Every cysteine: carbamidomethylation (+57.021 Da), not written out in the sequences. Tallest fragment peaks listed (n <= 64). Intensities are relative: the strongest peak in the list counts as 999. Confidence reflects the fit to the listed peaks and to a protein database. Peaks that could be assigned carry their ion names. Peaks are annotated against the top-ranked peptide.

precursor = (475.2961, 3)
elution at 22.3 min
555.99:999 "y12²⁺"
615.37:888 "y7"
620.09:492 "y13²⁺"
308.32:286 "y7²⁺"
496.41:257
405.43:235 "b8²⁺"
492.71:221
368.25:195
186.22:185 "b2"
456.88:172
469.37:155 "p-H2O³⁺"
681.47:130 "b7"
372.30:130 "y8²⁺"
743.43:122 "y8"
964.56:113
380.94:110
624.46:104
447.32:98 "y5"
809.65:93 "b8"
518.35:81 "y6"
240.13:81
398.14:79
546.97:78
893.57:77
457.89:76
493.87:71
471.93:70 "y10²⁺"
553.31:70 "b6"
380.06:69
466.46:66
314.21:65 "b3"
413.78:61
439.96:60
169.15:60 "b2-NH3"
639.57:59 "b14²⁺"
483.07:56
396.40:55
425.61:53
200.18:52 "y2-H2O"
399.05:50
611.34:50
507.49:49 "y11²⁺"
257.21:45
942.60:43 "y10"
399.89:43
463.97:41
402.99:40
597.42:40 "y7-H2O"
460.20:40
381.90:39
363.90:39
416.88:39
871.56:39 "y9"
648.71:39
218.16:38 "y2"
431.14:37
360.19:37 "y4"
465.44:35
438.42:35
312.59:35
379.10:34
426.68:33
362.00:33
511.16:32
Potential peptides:
  GKKPAAKKPASAAAK (prob. 99%)
Modified residues: none
Molecular formula: C63H114N20O17
Mass error: -0.4 ppm
Intensity explained: 62%
Cleavages seen: 12 of 14
Order not shown by the fragments: G1-K2

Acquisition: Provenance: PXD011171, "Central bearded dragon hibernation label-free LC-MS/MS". Sample: Pogona vitticeps. The proteins underwent trypsin digestion. The instrument used was Orbitrap Fusion Lumos. MS2 resolution: low (0.5 m/z tolerance).